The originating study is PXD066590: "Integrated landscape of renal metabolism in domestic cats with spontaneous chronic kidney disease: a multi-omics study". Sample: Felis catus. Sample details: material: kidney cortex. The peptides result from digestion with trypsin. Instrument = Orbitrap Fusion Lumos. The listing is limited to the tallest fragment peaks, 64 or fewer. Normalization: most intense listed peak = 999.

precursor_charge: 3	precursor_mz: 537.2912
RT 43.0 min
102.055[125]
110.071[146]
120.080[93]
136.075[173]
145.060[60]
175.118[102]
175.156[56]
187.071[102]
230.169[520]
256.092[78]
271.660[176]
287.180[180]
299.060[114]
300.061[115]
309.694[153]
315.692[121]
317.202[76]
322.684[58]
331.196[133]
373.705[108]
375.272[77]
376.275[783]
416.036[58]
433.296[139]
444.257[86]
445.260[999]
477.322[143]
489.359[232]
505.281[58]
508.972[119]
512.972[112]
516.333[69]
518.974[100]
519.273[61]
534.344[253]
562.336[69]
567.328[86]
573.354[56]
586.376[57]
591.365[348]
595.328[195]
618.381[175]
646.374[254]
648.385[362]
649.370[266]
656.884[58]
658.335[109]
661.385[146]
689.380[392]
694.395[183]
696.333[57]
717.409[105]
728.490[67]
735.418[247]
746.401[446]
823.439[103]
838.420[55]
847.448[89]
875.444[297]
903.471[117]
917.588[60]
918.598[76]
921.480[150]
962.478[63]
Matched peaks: 376.275 [y1], 477.322 [y2], 534.344 [y3], 591.365 [y4], 648.385 [y5], 735.418 [y6], 921.480 [y8], 445.260 [b2], 689.380 [b4], 746.401 [b5], 875.444 [b6], 962.478 [b7], 516.333 [y3-H2O], 573.354 [y4-H2O], 287.180 [y4-H2O++], 315.692 [y5-H2O++], 717.409 [y6-H2O], 903.471 [y8-H2O], 661.385 [a4], 847.448 [a6], 145.060 [SG internal], 187.071 [GE internal], 102.055 [imm(E)], 120.080 [imm(F)], 230.169 [cleaved tag]
Best hit: [+229.1629]-TNPFGESGGGTK[+229.1629] (99%)
Modified residues: a TMT 6/10/11-plex tag on the N-terminus and a TMT 6/10/11-plex tag on K12; Precursor mass error: +0.3 ppm; Cleavages seen: 9 of 11; From protein: Adaptor protein, phosphotyrosine interacting with PH domain and leucine zipper 1 (APPL1, A0ABI7ZPM7); Protein positions: 478-489